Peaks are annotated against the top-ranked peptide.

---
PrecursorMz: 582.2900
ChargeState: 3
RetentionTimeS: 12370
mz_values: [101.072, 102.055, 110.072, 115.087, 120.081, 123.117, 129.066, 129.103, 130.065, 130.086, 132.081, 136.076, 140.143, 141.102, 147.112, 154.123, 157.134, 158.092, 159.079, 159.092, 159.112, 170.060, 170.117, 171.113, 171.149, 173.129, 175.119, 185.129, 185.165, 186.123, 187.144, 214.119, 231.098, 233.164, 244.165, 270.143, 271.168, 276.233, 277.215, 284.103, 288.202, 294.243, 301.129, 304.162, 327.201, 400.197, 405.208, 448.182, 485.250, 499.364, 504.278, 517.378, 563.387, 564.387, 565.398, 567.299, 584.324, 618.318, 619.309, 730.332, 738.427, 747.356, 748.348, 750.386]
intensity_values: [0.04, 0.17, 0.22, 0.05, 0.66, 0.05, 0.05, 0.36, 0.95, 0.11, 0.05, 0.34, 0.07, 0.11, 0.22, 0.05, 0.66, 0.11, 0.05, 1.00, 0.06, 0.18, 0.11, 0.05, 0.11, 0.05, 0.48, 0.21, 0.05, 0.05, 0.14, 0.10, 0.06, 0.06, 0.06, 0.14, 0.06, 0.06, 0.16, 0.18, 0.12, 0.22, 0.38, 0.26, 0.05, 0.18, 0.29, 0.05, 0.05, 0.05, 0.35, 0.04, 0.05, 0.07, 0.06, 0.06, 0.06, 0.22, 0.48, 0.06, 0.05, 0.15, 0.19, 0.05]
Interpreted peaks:
175.119 → y1+
304.162 → y2+
405.208 → y3+
504.278 → y4+
619.309 → y5+
748.348 → y6+
185.129 → b2+
485.250 → b4+
584.324 → b5+
158.092 → y1-NH3+
730.332 → y6-H2O+
567.299 → b5-NH3+
157.134 → a2+
327.201 → int(NVI)
400.197 → int(WNV)
102.055 → E immonium
159.092 → W immonium
Best candidate: AIWNVINWEN(deam)VTER (confidence 85%)
Formula: C79H117N21O24; Monoisotopic mass: 1743.8580 Da; Error: -5.6 ppm; Share of listed intensity explained: 41%; Backbone bonds with an ion: 9 of 13; Organism: Homo sapiens; Neutral mass: 1743.848 Da; Residues whose order the peaks leave open: A1-I2, W3-N4, I6-W8

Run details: Sample origin: Homo sapiens. Experimental condition: material: peripheral blood mononuclear cells; treatment: inflammatory stimulation; extract: cytoplasmic protein fraction; method: Q Exactive, shotgun LC-MS/MS. enzyme=trypsin. How were the ions fragmented? By HCD.